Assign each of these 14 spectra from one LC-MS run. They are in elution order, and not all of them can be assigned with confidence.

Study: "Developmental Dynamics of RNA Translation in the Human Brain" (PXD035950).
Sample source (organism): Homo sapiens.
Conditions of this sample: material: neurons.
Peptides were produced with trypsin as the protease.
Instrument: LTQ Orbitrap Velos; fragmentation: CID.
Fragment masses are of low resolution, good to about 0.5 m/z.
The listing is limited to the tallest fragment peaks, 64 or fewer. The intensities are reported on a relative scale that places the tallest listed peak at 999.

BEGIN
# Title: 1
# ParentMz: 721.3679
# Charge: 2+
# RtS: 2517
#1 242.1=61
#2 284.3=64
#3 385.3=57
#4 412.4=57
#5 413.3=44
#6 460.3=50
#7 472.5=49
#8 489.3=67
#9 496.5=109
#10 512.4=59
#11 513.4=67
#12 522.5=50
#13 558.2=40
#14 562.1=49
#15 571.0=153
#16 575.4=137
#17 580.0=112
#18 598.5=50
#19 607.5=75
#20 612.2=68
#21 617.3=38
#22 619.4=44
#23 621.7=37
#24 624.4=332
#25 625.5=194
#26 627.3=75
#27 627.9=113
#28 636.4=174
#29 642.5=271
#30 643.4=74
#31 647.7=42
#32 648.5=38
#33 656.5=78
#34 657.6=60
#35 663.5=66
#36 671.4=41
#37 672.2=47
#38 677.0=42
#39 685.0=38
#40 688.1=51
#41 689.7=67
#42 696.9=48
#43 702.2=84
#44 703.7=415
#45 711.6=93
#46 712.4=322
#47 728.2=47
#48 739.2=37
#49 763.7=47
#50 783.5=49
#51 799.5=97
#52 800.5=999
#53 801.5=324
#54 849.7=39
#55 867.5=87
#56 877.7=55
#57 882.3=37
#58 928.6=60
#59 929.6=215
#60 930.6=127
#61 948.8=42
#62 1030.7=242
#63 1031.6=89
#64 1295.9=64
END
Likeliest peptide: GLLQTEPQN(deam)NQAK
How sure: moderate
Competing matches: GLLQTEPQNN(deam)QAK (very weak); GLLQTEPQNNQ(deam)AK (very weak)
Same sequence; the site is what is uncertain.
Fragment assignments, taking the likeliest candidate:
ion	m/z
b3	284.3
b4	412.4
y4	460.3
b5-17	496.5
b5	513.4
y10-18^2	571.0
y5	575.4
y10^2	580.0
b6-18	624.4
y11^2	636.4
b6	642.5
b6+i	643.4
y6	703.7
a7	711.6
p-18^2	712.4
y7-17	783.5
y7	800.5
y7+i	801.5
b8-18	849.7
b8	867.5
y8	929.6
y8+i	930.6
y9	1030.7
y9+i	1031.6

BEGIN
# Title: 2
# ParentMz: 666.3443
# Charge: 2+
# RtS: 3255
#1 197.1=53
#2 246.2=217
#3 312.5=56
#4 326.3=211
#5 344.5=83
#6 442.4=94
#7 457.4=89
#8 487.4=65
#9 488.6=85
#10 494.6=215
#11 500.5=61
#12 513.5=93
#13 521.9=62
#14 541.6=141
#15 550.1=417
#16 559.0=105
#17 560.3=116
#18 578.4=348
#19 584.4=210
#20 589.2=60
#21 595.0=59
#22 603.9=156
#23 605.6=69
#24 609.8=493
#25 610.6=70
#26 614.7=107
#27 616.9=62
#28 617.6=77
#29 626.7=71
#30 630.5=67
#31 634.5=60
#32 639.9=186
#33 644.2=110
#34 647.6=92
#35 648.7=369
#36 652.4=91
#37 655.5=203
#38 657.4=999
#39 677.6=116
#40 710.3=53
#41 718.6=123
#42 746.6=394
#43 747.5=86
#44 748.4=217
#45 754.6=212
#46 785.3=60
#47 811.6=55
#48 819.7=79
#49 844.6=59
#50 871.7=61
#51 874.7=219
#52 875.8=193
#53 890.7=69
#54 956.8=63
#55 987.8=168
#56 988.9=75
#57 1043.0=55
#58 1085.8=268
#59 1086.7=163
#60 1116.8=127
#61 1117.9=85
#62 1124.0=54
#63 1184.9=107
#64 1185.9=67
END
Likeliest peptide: AAEAVAAAVGTGATTA
How sure: weak
Fragment assignments:
ion	m/z
b4-17	326.3
b5	442.4
b6	513.5
y7-18	560.3
y7	578.4
b7	584.4
b8	655.5
p-18^2	657.4
y8	677.6
y9	748.4
b9	754.6
b10	811.6

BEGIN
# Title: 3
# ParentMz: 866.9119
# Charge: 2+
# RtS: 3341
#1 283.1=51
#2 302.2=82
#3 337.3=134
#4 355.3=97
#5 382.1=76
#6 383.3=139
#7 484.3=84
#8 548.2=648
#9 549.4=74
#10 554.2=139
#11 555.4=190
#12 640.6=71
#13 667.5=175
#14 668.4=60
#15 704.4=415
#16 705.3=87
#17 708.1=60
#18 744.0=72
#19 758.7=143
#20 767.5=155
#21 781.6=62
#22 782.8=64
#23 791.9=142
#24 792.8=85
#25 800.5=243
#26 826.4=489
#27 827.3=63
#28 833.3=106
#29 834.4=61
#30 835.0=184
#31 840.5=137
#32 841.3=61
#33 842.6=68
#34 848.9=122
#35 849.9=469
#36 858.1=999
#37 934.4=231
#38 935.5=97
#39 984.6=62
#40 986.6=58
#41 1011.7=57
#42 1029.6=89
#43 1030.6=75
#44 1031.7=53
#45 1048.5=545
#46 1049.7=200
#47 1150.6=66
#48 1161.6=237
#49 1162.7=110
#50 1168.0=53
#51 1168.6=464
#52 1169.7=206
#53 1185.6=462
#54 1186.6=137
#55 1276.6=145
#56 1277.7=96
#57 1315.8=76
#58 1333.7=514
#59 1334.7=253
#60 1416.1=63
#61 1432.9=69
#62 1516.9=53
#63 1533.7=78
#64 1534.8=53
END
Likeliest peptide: QATVGDINTERPGM(ox)LD
How sure: strong
Fragment assignments:
ion	m/z
b3-18	283.1
b4-18	382.1
b4-17	383.3
y5	548.2
y5+i	549.4
b6-18	554.2
b6-17	555.4
y12^2	667.5
y6	704.4
y6+i	705.3
b14^2	744.0
y14^2	767.5
b15^2	800.5
y7	833.3
y7+i	834.4
p-18^2	858.1
y8	934.4
y8+i	935.5
b10	1029.6
y9	1048.5
y9+i	1049.7
y10	1161.6
y10+i	1162.7
b11-17	1168.6
b11-17+i	1169.7
b11	1185.6
b11+i	1186.6
y11	1276.6
y11+i	1277.7
y12	1333.7
y12+i	1334.7
y14	1533.7
y14+i	1534.8

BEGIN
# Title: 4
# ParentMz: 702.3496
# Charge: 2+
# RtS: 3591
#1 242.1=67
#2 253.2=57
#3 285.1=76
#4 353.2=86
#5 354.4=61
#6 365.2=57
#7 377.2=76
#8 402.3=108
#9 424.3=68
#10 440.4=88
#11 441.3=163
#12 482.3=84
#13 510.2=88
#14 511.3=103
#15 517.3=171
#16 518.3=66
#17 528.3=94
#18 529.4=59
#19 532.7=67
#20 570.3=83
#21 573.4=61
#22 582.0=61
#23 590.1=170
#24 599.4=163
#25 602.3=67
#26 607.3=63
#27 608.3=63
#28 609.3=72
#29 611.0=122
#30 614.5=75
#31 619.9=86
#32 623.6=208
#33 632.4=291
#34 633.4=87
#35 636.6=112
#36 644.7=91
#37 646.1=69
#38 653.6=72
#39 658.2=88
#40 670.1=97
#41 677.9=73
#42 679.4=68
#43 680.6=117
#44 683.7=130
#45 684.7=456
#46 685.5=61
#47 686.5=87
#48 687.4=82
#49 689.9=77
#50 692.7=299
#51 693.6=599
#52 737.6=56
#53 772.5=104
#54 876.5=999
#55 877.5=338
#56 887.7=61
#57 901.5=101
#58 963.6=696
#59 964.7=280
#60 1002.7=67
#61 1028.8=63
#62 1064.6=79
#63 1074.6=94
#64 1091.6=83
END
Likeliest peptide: LGAAQSPFN(deam)DLNR
How sure: strong
Fragment assignments:
ion	m/z
b3	242.1
a4	285.1
y3	402.3
b5-17	424.3
b5	441.3
y8^2	482.3
b6-18	510.2
b6-17	511.3
y4	517.3
y4+i	518.3
b6	528.3
y10^2	582.0
b7-18	607.3
y5	632.4
y5+i	633.4
y12^2	646.1
p-18^2	693.6
b8	772.5
y7	876.5
y7+i	877.5
y8	963.6
y8+i	964.7
y9-17	1074.6
y9	1091.6

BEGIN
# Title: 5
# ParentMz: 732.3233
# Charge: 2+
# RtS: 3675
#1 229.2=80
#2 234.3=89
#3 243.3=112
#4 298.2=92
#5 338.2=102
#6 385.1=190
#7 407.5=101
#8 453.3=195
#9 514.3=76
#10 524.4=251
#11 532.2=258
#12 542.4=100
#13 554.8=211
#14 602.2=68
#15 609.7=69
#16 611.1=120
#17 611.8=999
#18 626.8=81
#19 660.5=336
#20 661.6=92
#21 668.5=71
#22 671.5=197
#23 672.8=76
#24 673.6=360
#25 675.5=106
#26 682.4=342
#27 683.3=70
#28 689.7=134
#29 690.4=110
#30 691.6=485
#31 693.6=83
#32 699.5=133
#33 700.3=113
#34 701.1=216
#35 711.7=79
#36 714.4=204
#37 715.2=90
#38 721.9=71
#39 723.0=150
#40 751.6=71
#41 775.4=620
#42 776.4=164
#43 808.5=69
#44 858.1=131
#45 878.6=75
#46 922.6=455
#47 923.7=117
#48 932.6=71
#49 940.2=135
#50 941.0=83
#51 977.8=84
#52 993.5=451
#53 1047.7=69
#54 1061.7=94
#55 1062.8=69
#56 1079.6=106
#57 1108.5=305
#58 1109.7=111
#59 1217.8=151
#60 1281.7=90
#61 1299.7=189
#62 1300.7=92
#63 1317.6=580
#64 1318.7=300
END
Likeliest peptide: EILDAFDKM(ox)C(triox)SK
How sure: strong
Fragment assignments:
ion	m/z
y2	234.3
b2	243.3
b3-18	338.2
y3	385.1
b4-18	453.3
b5-18	524.4
y4	532.2
b5	542.4
y9^2	554.8
y5	660.5
y5+i	661.6
b6-18	671.5
b6	689.7
y6	775.4
y6+i	776.4
y7	922.6
y7+i	923.7
b8	932.6
y8	993.5
b9-18	1061.7
b9-18+i	1062.8
b9	1079.6
y9	1108.5
y9+i	1109.7
b11-18	1299.7
b11-18+i	1300.7
b11	1317.6
b11+i	1318.7

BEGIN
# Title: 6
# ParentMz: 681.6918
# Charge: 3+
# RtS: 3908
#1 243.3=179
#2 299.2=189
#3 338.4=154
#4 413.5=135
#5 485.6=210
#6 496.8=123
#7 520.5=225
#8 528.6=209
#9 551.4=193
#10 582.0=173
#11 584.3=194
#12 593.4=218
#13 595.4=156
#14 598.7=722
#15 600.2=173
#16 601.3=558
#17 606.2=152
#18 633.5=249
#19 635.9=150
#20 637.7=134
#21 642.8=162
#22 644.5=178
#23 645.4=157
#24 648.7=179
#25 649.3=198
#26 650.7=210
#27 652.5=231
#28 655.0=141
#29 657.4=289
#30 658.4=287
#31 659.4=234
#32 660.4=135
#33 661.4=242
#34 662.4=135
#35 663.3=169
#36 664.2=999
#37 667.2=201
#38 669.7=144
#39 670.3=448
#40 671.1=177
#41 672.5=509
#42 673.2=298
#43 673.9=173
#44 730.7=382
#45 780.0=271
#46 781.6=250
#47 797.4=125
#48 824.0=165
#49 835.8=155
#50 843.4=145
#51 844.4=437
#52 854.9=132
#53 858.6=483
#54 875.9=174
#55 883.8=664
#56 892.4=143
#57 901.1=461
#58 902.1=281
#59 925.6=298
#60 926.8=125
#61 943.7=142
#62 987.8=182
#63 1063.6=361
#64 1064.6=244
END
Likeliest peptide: ELIEKN(deam)SQLEQENNLLK
How sure: strong
Competing matches: ELIEKNSQ(deam)LEQENNLLK (very weak)
Same sequence; the site is what is uncertain.
Fragment assignments, taking the likeliest candidate:
ion	m/z
b10^2	593.4
y5	601.3
b11^2	657.4
y6	730.7
y13^2	780.0
b7-18	797.4
y14^2	844.4
y7	858.6
y15^2	901.1
b8	943.7
y8	987.8

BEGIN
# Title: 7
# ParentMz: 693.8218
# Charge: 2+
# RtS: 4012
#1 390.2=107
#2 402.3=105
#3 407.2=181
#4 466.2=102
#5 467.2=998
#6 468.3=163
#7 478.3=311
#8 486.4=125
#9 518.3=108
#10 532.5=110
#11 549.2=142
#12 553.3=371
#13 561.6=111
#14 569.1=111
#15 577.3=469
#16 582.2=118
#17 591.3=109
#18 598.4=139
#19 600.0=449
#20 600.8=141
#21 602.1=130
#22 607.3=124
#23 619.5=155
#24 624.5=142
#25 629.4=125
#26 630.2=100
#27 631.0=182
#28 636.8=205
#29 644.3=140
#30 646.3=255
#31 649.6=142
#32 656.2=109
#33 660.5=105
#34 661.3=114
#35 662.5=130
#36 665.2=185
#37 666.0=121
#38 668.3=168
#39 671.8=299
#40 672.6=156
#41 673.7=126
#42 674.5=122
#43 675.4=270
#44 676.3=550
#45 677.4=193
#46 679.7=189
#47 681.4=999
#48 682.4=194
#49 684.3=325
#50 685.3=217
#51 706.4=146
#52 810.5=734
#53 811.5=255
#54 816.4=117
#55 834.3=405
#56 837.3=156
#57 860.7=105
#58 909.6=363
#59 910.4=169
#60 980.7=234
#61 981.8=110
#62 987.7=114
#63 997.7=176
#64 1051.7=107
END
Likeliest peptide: GMFAAVEGAYENK
How sure: very strong
Fragment assignments:
ion	m/z
y3	390.2
b4	407.2
b5	478.3
y4	553.3
b6	577.3
y11^2	600.0
y5-17	607.3
y5	624.5
y6	681.4
y6+i	682.4
b7	706.4
y7	810.5
y7+i	811.5
b9-18	816.4
b9	834.3
y8	909.6
y8+i	910.4
y10	1051.7

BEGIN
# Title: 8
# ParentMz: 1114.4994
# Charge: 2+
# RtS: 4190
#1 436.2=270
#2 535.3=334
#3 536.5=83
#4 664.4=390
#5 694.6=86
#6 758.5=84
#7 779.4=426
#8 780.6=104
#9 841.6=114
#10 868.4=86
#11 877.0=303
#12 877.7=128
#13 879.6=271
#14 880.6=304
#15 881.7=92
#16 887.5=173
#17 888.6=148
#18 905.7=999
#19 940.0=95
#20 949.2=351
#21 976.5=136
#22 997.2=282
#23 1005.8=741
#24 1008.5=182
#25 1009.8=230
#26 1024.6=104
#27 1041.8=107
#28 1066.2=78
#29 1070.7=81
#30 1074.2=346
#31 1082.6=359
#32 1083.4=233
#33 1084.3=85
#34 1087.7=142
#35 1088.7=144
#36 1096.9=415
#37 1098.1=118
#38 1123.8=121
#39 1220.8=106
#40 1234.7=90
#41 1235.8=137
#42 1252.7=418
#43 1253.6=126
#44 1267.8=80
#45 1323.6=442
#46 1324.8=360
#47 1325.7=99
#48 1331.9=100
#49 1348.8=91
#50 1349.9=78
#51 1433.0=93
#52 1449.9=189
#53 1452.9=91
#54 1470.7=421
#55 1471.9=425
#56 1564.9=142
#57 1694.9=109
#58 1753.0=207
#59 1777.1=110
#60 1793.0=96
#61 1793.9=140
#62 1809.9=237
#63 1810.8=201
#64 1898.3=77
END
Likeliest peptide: AM(ox)LSGPGQFAENETN(deam)EVNFR
How sure: strong
Competing matches: AM(ox)LSGPGQFAEN(deam)ETNEVNFR (very weak)
Same sequence; the site is what is uncertain.
Fragment assignments, taking the likeliest candidate:
ion	m/z
y3	436.2
y4	535.3
y4+i	536.5
y5	664.4
b8	758.5
y6	779.4
y6+i	780.6
y15^2	877.0
y7	880.6
y7+i	881.7
b9-18	887.5
y16^2 or b9	905.7
y17^2	949.2
b10	976.5
y18^2	1005.8
y8	1009.8
b11-18	1087.7
b11-17	1088.7
y9	1123.8
y10-18	1234.7
y10	1252.7
y10+i	1253.6
y11	1323.6
b13	1348.8
b13+i	1349.9
b14	1449.9
y12	1470.7
y12+i	1471.9
b15	1564.9
y15	1753.0
b17 or y16-17	1793.0
y16	1809.9
y16+i	1810.8

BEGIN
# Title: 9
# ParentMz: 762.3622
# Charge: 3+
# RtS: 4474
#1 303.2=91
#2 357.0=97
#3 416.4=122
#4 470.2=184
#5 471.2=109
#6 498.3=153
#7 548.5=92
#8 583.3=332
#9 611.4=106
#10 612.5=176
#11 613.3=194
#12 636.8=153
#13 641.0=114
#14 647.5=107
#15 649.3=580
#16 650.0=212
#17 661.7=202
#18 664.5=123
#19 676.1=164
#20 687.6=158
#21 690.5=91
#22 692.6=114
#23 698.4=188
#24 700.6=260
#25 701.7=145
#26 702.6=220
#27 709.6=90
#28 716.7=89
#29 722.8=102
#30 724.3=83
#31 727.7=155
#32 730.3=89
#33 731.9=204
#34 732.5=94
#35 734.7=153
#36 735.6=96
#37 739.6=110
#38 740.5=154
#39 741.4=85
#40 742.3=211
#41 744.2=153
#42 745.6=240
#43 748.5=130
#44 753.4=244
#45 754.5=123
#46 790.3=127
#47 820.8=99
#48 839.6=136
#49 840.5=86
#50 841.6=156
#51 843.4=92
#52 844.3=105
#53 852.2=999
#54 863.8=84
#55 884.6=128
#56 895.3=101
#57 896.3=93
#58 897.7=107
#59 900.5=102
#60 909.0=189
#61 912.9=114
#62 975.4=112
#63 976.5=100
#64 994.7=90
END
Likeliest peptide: NIELIC(pam)QEN(deam)EGENDPVLQR
How sure: moderate
Competing matches: NIELIC(pam)Q(deam)ENEGENDPVLQR (very weak)
Same sequence; the site is what is uncertain.
Fragment assignments, taking the likeliest candidate:
ion	m/z
y2	303.2
y3	416.4
b5	583.3
y5	612.5
b11-18^2	649.3
y6	727.7
b6-17	740.5
b6-17+i	741.4
y7	841.6
y14^2	852.2

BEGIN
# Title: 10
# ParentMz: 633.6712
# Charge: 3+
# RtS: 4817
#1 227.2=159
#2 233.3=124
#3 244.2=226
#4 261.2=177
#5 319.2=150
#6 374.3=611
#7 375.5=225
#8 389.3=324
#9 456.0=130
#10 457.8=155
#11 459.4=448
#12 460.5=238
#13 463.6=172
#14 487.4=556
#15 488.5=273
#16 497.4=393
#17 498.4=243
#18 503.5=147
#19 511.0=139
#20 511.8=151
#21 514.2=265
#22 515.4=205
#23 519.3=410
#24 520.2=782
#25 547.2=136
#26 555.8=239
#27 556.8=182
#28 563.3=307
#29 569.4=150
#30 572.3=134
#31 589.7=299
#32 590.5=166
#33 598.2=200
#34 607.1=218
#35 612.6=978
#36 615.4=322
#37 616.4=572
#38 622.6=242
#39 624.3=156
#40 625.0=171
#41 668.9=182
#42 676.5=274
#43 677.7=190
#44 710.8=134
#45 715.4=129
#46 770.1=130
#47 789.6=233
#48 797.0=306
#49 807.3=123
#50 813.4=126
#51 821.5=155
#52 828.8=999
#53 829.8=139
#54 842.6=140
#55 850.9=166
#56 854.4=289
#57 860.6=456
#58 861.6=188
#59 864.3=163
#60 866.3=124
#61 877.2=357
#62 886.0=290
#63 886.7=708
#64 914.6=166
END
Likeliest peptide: KNGGLGHM(ox)N(deam)IALLSDLTK
How sure: weak
Competing matches: KN(deam)GGLGHM(ox)NIALLSDLTK (weak)
Same sequence; the site is what is uncertain.
Fragment assignments, taking the likeliest candidate:
ion	m/z
y9^2	487.4
b10^2	520.2
b11^2	555.8
y5	563.3
b12^2	612.6
b13^2	668.9
y6	676.5
y13^2	715.4
b15^2	770.1
y7	789.6
y16^2	828.8
y8	860.6
y8+i	861.6
b17^2	877.2
y17^2	886.0

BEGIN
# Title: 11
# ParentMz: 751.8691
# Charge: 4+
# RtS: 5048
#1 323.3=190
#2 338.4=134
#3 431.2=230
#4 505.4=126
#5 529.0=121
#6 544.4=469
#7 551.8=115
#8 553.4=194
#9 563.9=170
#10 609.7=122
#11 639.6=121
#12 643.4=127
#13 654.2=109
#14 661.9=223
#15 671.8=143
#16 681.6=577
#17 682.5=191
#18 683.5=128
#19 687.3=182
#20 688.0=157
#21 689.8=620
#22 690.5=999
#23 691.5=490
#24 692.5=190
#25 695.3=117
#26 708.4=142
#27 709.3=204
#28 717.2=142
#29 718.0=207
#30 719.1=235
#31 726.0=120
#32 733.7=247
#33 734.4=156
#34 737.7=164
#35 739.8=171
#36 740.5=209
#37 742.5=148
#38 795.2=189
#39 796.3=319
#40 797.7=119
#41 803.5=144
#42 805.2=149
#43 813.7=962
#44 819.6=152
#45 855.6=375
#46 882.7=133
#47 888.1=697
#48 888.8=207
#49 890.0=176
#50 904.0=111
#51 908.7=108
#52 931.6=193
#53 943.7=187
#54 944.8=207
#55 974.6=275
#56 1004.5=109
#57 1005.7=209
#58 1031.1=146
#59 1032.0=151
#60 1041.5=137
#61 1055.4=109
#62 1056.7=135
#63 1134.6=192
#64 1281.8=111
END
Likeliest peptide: ENVPENSRPATGYPLPPQIFNESQYR isolated at M+1
How sure: moderate
Fragment assignments:
ion	m/z
y2	338.4
y8^2	529.0
y4	553.4
y11^2	689.8
b13^2	708.4
y13^2	795.2
y6	796.3
b15^2	813.7
y22^3	855.6
y23^3	888.1
y7	943.7
b18^2	974.6
b9-18	1005.7
y8	1056.7
y10	1281.8

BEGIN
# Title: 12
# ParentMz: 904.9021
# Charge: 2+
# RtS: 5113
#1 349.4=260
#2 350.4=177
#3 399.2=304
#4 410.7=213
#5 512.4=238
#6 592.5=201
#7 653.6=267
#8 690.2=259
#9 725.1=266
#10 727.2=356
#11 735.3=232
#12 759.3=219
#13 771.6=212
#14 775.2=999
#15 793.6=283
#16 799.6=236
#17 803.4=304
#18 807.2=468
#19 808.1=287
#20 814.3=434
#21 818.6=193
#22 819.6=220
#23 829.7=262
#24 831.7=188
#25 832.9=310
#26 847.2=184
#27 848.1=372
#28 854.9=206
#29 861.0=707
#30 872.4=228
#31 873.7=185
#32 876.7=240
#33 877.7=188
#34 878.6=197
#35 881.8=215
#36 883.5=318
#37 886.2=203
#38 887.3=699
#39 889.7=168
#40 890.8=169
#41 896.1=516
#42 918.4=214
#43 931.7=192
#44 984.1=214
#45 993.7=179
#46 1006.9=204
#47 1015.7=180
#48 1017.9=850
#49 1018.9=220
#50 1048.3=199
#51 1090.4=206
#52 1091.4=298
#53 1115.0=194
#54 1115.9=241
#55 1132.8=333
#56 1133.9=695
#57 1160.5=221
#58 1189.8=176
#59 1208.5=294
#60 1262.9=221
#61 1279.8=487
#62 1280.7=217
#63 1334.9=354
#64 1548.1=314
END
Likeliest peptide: unassigned

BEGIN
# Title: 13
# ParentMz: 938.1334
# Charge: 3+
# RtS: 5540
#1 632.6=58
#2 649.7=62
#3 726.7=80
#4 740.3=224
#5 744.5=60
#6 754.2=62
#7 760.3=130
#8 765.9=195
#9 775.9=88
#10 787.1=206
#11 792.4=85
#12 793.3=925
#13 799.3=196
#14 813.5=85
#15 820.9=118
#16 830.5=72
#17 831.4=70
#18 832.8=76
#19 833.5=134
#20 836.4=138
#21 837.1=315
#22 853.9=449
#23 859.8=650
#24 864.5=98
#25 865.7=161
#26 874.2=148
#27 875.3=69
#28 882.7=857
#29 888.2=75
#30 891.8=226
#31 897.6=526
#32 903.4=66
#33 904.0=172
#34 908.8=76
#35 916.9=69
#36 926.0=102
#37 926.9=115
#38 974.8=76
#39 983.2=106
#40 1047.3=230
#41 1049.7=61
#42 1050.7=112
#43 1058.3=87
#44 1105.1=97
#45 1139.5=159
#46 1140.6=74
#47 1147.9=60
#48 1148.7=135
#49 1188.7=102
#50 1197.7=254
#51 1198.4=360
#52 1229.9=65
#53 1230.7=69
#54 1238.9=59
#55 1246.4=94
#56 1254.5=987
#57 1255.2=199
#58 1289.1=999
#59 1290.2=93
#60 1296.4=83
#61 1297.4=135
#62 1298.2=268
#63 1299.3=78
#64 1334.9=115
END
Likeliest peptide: HVGDLGNVTADKDGVADVSIEDSVISLS
How sure: strong
Fragment assignments:
ion	m/z
b15^2	740.3
b8	792.4
b17^2	832.8
b26^3	865.7
b18^2	882.7
b19^2	926.0
b21^2	1047.3
y11	1148.7
b24-18^2	1188.7
b24^2	1197.7
b25^2	1254.5
y26^2	1289.1
y13	1334.9

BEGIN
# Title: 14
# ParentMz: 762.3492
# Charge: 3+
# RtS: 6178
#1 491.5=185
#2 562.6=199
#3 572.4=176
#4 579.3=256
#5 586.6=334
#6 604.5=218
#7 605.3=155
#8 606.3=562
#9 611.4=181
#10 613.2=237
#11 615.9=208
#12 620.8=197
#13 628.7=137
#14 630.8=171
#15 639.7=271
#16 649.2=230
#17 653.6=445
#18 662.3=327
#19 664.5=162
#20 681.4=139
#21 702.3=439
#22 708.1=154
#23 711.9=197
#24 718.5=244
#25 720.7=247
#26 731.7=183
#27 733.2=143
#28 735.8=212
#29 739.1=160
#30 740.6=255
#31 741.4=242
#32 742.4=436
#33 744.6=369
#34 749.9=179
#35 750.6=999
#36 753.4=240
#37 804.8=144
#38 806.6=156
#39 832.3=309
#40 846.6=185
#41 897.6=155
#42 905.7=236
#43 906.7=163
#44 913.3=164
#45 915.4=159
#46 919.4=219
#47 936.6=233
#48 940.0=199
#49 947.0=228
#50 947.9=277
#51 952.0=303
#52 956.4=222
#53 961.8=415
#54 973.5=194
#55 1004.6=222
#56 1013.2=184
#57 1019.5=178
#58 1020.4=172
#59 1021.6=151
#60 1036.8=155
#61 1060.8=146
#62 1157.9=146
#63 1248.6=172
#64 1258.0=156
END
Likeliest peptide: YLDGM(ox)DSDFTSMTSLLTGSVK isolated at M+1
How sure: strong
Competing matches: YLDGMDSDFTSM(ox)TSLLTGSVK isolated at M+1 (very weak)
Same sequence; the site is what is uncertain.
Fragment assignments, taking the likeliest candidate:
ion	m/z
y5	491.5
y11^2	562.6
y6 or y12-17^2	604.5
b16^2	897.6
y9	905.7
y9+i	906.7
b8	913.3
y18^2	947.0
b17^2	947.9
y19^2	1004.6
b11	1248.6